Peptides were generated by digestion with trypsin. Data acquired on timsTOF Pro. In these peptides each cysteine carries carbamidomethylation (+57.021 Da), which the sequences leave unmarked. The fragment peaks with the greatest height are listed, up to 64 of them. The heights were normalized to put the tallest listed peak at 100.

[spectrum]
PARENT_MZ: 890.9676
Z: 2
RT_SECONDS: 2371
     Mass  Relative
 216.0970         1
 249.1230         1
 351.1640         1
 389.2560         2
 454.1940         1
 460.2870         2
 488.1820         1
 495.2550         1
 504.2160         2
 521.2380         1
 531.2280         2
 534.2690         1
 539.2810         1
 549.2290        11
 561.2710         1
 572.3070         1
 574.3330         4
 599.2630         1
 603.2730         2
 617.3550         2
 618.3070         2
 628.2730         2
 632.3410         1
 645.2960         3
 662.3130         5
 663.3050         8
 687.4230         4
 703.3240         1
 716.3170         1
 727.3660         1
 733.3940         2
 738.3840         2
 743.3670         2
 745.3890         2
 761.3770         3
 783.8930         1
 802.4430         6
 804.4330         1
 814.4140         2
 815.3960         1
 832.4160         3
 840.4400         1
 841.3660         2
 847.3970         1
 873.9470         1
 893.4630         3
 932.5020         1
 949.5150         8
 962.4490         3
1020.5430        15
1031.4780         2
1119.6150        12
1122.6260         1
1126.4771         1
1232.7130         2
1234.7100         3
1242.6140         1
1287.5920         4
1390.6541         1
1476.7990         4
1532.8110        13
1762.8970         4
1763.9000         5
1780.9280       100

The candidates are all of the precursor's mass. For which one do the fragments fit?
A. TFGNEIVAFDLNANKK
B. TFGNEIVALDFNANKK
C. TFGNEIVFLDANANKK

Answer: A
Tally of matched b and y ions: 17 for A, 15 for B and 13 for C.

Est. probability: 0.99
Fragment annotation:
y3 389.2560
y4 460.2870
y5 574.3330
y6 687.4230
y7 802.4430
y8 949.5150
y9 1020.5430
y10 1119.6150
y11 1232.7130
y13²⁺ 738.3840
y14 1532.8110
y15²⁺ 840.4400
b2 249.1230
b5 549.2290
b6 662.3130
b7 761.3770
b8 832.4160
y8-NH3 932.5020
b5-H2O 531.2280
b6-NH3 645.2960
b7-H2O 743.3670
b8-H2O 814.4140
b8-NH3 815.3960
b9-NH3 962.4490
a5 521.2380
p 1780.9280